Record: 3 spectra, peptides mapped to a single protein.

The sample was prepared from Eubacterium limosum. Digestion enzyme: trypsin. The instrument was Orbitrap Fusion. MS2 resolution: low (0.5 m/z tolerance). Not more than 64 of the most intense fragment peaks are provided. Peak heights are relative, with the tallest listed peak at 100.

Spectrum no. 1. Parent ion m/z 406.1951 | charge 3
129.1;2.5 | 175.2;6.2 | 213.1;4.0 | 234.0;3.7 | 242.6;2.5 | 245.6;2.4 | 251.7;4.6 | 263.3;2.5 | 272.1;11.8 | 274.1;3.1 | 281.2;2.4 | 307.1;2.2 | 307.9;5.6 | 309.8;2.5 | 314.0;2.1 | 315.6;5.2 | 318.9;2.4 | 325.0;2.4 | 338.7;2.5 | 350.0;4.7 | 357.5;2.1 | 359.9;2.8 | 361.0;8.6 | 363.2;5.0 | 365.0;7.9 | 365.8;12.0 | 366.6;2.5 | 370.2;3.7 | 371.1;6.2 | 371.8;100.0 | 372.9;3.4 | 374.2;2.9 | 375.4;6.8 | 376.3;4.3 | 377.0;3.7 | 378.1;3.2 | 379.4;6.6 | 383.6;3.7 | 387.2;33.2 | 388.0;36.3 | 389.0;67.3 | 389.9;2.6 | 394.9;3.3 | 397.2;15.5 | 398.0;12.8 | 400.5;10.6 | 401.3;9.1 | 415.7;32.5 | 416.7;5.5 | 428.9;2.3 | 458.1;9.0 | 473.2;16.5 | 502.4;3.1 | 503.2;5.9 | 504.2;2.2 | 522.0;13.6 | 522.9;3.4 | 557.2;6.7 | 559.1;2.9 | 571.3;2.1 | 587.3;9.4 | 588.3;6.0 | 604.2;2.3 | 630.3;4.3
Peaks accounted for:
  175.2 y1
  387.2 y3
  630.3 y5
  473.2 y7++
  272.1 b2
  458.1 b3
  587.3 b4
  415.7 b6++
  129.1 a1
  522.0 b8++ or y8-H2O++
  400.5 p-H2O+++
Putative IDs: {"RDWEKDPDR": 0.99}

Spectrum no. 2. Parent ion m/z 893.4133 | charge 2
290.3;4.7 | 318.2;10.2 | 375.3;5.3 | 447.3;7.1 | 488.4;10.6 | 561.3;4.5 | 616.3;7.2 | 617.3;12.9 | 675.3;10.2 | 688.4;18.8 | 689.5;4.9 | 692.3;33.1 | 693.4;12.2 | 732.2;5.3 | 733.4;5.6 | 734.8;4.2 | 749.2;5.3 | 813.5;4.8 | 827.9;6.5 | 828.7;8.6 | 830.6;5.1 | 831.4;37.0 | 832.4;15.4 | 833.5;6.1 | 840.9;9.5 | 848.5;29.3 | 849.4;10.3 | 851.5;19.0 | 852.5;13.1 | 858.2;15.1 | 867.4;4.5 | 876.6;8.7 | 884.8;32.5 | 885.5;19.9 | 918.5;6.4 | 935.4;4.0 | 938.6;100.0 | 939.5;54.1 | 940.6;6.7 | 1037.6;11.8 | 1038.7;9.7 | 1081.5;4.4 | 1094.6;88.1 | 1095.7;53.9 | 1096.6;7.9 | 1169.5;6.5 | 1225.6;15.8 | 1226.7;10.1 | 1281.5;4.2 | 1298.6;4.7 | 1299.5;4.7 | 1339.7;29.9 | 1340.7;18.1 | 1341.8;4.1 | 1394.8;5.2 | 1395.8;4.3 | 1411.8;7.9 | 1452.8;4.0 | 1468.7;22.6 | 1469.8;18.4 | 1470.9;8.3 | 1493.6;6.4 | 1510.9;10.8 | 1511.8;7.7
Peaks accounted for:
  375.3 y3
  488.4 y4
  617.3 y5
  688.4 y6
  851.5 y7
  938.6 y8
  1037.6 y9
  1094.6 y10
  1225.6 y11
  1339.7 y12
  1468.7 y13
  734.8 y13++
  827.9 y14++
  318.2 b2
  447.3 b3
  561.3 b4
  692.3 b5
  749.2 b6
  848.5 b7
  935.4 b8
  1169.5 b10
  1298.6 b11
  1411.8 b12
  1510.9 b13
  675.3 b5-NH3
  732.2 b6-NH3
  831.4 b7-NH3
  918.5 b8-NH3
  1081.5 b9-NH3
  1281.5 b11-NH3
  1493.6 b13-NH3
  290.3 a2
  884.8 p-H2O++
  689.5 y6 M+1
  693.4 b5 M+1
  832.4 b7-NH3 M+1
  849.4 b7 M+1
  852.5 y7 M+1
  939.5 y8 M+1
  1038.7 y9 M+1
  1095.7 y10 M+1
  1226.7 y11 M+1
  1299.5 b11 M+1
  1340.7 y12 M+1
  1469.8 y13 M+1
  1511.8 b13 M+1
Putative IDs: {"MWENMGVSYAELVEK": 0.99}

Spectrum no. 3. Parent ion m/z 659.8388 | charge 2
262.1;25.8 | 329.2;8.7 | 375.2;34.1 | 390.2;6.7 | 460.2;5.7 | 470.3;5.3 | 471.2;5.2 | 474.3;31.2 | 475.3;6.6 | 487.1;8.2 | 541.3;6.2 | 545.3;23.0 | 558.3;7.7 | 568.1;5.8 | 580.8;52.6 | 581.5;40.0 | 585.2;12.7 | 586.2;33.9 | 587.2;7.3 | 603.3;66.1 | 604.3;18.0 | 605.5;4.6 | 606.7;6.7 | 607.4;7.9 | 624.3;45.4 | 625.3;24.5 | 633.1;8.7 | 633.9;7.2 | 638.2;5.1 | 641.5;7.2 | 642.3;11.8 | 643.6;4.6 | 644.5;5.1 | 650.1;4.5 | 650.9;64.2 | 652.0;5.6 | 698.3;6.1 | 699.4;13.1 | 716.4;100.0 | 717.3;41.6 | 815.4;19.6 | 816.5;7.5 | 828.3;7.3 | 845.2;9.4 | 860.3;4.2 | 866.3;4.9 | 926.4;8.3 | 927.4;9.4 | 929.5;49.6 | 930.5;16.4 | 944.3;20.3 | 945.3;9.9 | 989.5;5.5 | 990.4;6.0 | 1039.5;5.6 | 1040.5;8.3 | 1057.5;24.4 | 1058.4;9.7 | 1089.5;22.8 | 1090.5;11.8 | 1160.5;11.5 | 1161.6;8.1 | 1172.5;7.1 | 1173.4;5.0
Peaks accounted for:
  262.1 y2
  375.2 y3
  474.3 y4
  603.3 y5
  716.4 y6
  815.4 y7
  929.5 y8
  1089.5 y9
  545.3 y9++
  1160.5 y10
  580.8 y10++
  624.3 y11++
  390.2 b4
  845.2 b8
  944.3 b9
  1057.5 b10
  1172.5 b11
  699.4 y6-NH3
  487.1 b5-NH3
  585.2 b6-H2O
  828.3 b8-NH3
  926.4 b9-H2O
  927.4 b9-NH3
  1039.5 b10-H2O
  1040.5 b10-NH3
  586.2 b6-NH3 or y5-NH3
  650.9 p-H2O++
  475.3 y4 M+1
  604.3 y5 M+1
  717.3 y6 M+1
  816.5 y7 M+1
  930.5 y8 M+1
  945.3 b9 M+1
  1058.4 b10 M+1
  1090.5 y9 M+1
  1161.6 y10 M+1
  1173.4 b11 M+1
Putative IDs: {"ASAC(cam)NVIEVIDK": 0.99}

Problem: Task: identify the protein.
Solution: D-alanine--D-alanine ligase (ddl, A0A6N2Z8H5).

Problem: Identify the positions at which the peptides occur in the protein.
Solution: ASACNVIEVIDK (184-195), RDWEKDPDR (313-321), MWENMGVSYAELVEK (484-498).

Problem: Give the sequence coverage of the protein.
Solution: 36 of the 510 residues, or 7%.